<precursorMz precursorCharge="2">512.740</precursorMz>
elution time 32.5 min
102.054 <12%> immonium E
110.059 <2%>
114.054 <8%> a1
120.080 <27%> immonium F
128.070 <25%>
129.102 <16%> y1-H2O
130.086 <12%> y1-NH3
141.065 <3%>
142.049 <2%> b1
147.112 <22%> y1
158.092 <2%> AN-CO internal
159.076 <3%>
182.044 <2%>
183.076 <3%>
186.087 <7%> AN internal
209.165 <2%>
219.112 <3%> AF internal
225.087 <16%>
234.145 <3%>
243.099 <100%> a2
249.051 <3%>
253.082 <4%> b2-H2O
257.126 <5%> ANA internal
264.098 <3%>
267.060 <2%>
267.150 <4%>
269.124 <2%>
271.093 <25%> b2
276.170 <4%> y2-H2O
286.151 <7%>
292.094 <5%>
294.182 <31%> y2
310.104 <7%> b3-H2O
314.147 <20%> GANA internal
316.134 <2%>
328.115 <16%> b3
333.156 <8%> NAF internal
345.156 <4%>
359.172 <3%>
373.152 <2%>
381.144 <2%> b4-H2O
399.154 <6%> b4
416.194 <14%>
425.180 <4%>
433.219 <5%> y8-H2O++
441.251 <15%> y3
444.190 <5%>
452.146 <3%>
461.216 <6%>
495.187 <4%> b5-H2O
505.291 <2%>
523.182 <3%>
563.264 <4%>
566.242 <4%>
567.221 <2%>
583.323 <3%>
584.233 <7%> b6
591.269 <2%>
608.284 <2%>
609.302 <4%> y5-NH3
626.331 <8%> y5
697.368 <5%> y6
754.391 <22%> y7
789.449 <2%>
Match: (+26)-DEGANAFFK
Reliability: 85%
Calculated monoisotopic mass: 1023.4662 Da; Explained intensity: 73%; Cleavages seen: 7 of 8; Neutral mass: 1023.465 Da

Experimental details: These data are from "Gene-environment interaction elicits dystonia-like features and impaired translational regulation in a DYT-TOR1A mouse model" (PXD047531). Sample: Mus musculus. Conditions of this sample: material: cerebral cortex; treatment: naive (no nerve injury); fraction: 5. Protease: trypsin. How were the spectra acquired? On Orbitrap Fusion, using HCD.